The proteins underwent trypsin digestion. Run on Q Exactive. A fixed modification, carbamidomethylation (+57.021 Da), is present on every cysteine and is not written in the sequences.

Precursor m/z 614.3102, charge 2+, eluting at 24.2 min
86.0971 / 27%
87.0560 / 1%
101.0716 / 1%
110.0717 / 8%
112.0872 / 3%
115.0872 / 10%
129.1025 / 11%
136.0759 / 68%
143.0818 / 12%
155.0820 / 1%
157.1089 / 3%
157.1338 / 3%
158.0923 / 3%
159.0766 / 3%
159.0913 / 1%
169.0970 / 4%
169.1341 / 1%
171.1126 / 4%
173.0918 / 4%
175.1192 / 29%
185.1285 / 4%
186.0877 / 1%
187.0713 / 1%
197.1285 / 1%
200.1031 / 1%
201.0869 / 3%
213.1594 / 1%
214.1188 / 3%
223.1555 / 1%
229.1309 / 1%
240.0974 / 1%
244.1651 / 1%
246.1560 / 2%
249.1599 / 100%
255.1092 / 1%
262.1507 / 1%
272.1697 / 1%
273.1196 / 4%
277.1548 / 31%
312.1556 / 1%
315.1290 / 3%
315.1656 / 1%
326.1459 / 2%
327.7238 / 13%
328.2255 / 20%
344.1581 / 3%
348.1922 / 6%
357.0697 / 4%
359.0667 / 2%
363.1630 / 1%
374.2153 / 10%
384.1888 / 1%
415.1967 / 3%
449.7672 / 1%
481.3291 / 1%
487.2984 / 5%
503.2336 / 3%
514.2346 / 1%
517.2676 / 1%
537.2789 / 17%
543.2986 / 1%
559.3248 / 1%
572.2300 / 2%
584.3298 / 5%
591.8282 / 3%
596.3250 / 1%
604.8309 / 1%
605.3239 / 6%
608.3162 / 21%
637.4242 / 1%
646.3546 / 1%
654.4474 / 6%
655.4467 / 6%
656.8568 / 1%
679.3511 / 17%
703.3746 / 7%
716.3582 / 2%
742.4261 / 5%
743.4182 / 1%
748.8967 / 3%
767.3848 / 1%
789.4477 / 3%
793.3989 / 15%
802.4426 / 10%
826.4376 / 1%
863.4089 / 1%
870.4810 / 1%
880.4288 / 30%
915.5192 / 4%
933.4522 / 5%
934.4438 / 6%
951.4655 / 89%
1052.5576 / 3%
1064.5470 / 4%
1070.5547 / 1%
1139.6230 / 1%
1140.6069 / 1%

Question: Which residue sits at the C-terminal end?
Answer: R, that is, arginine.

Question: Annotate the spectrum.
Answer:
imm. L/I: 86.0971
imm. N: 87.0560
imm. R-NH3: 112.0872
int(AA-CO): 115.0872
imm. Y: 136.0759
int(AA): 143.0818
y1-H2O: 157.1089
int(IA-CO): 157.1338
y1-NH3: 158.0923
int(AS): 159.0766
y1: 175.1192
int(IA): 185.1285
int(NA): 186.0877
int(GAA): 200.1031
y2-NH3: 229.1309
y2: 246.1560
a2: 249.1599
int(ASN-H2O): 255.1092
int(ASN): 273.1196
b2: 277.1548
int(ASNA): 344.1581
b3: 348.1922
y4: 374.2153
y5: 537.2789
y6: 608.3162
y7: 679.3511
y8: 793.3989
y9-NH3: 863.4089
y9: 880.4288
y10-H2O: 933.4522
y10-NH3: 934.4438
y10: 951.4655
y11: 1064.5470

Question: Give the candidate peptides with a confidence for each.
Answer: YIASNAAYGAAR
Reliability: near certain, 99%
Next best: nothing close

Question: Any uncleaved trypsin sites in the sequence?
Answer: The peptide contains none.